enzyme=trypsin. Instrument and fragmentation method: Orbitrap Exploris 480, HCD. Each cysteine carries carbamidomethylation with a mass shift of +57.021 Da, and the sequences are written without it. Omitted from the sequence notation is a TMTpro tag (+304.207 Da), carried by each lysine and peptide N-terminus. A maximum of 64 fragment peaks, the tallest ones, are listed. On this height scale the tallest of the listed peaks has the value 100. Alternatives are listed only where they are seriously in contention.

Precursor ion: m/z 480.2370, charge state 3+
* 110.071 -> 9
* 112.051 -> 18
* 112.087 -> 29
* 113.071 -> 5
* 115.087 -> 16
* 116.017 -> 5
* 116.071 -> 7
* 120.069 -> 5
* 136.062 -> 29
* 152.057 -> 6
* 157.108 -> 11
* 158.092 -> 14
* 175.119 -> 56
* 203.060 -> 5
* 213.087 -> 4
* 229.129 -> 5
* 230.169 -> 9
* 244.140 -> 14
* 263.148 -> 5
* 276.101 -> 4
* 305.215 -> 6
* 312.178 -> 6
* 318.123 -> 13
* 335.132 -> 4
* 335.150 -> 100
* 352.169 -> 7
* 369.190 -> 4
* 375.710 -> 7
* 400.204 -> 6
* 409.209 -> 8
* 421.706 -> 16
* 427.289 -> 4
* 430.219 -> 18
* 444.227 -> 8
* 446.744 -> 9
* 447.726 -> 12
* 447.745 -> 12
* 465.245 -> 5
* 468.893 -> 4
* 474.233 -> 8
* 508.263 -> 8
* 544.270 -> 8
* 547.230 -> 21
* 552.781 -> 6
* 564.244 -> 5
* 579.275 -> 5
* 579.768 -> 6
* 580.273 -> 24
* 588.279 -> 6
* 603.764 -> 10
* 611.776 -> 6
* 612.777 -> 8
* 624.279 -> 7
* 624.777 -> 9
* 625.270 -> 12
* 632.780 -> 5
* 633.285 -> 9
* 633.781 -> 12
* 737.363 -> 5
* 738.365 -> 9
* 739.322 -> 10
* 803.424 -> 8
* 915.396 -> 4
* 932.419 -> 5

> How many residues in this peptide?
8 amino acid residues.

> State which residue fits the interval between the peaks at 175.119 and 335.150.
Between the peaks lies a gap of 160.031, matching cysteine (C) with carbamidomethylation, for which the residue mass is 160.031.

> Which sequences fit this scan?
{"CDRRPDCR": "99%"}

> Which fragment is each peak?
112.087  Imm-R-NH3
157.108  y1-H2O+
158.092  y1-NH3+
175.119  y1+
213.087  int(PD)
305.215  cleaved tag
318.123  y2-NH3+
335.150  y2+
352.169  y5++
369.190  int(RPD)
421.706  y6-NH3++
430.219  y6++
446.744  b4++
465.245  b1+
474.233  precursor-H2O+++
544.270  b6-NH3++
547.230  y4+
552.781  b6++
580.273  b2+
624.279  b7-NH3++
624.777  b7-NH3++ isotope

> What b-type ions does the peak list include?
b1, b2, b4 and b6.